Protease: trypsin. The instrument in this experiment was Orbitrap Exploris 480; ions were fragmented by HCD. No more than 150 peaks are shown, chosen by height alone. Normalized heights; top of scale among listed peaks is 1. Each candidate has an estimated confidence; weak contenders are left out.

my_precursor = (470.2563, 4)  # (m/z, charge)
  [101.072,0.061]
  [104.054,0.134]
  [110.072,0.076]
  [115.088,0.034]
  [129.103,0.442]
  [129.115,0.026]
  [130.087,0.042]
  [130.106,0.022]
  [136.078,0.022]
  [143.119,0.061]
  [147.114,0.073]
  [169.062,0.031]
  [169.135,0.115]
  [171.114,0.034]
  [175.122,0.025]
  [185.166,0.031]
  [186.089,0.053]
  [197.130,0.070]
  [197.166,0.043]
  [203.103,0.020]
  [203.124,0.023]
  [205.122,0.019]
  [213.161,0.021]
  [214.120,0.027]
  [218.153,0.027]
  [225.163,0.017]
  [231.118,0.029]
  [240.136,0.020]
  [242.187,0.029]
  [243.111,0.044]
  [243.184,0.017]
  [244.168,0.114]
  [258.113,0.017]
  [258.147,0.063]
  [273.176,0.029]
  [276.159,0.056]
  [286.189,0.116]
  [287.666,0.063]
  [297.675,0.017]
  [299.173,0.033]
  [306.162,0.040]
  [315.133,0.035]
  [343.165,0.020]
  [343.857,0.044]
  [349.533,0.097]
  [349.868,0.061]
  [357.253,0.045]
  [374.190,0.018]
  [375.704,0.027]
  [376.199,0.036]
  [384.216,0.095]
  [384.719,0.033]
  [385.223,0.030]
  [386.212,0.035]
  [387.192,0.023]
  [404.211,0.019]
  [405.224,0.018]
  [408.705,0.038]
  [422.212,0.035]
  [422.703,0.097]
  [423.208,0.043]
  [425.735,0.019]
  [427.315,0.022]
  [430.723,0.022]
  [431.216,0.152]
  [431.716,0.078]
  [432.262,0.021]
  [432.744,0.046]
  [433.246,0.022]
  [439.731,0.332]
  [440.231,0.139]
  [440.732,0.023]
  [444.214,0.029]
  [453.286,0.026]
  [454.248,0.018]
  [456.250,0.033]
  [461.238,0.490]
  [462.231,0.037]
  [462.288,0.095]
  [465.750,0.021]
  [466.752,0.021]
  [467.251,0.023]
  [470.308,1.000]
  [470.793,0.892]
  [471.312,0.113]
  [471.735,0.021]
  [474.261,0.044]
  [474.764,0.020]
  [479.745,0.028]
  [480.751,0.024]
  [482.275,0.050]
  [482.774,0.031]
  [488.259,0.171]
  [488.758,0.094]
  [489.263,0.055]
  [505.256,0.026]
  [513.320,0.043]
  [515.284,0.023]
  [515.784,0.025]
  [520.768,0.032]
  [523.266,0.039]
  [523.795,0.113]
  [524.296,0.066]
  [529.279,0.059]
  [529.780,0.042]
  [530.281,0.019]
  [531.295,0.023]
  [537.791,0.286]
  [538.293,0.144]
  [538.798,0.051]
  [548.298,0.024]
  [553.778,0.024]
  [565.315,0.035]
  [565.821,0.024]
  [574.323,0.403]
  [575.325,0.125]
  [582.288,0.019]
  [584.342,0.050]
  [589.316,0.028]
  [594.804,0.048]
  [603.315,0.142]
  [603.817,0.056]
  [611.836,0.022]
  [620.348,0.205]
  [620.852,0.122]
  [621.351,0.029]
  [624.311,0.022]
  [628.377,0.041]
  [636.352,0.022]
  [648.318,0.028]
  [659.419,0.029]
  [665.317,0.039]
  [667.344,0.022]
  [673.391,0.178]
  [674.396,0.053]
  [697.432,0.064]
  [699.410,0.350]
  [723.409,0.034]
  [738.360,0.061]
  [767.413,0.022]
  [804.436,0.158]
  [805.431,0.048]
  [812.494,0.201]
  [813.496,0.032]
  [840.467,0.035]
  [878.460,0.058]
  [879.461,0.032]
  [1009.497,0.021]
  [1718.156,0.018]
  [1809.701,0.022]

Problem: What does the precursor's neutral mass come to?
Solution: 1876.996 Da, found by subtracting 1.00728 from the m/z and multiplying the difference by 4.

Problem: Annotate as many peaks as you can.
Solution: immonium Q (101.07) | immonium M (104.05) | immonium H (110.07) | y1-H2O (129.10) | y1-NH3 (130.09) | y1-H2O isotope (130.11) | internal IG-CO (143.12) | y1 (147.11) | internal PV-CO (169.14) | internal IG (171.11) | internal VI-CO (185.17) | internal GQ (186.09) | internal PV (197.13) | internal VI (213.16) | internal VN (214.12) | y4++ (231.12) | internal NQ (243.11) | internal QE (258.11) | y2-H2O (258.15) | y2 (276.16) | y5++ (287.67) | internal IGQ (299.17) | internal GQE (315.13) | b7++ (375.70) | y3-H2O (386.21) | y3-NH3 (387.19) | y3 (404.21) | b8-H2O++ (430.72) | b8-NH3++ (431.22) | b8-NH3++ isotope (431.72) | b8++ (439.73) | b8++ isotope (440.23) | b8++ 2nd isotope (440.73) | y4-NH3 (444.21) | y4 (461.24) | precursor-H2O++++ (465.75) | b9-NH3++ (479.75) | b9++ (488.26) | b9++ isotope (488.76) | b9++ 2nd isotope (489.26) | b10-NH3++ (529.28) | b10-NH3++ isotope (529.78) | b10-NH3++ 2nd isotope (530.28) | b10++ (537.79) | b10++ isotope (538.29) | b10++ 2nd isotope (538.80) | y5 (574.32) | y5 isotope (575.33) | b11-NH3++ (594.80) | b11++ (603.32) | b11++ isotope (603.82) | b6 (636.35) | y6 (673.39) | y6 isotope (674.40) | y7 (804.44) | b8 (878.46) | b8 isotope (879.46)

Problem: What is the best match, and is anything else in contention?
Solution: {"HGDKVVNQPVMVIGQEK": "high"}

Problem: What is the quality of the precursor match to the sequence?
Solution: Expected m/z 470.2530; deviation +7.0 ppm.

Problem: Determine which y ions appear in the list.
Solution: y1, y2, y3, y4, y5, y6 and y7.

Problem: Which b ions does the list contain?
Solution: b6, b7, b8, b9, b10 and b11.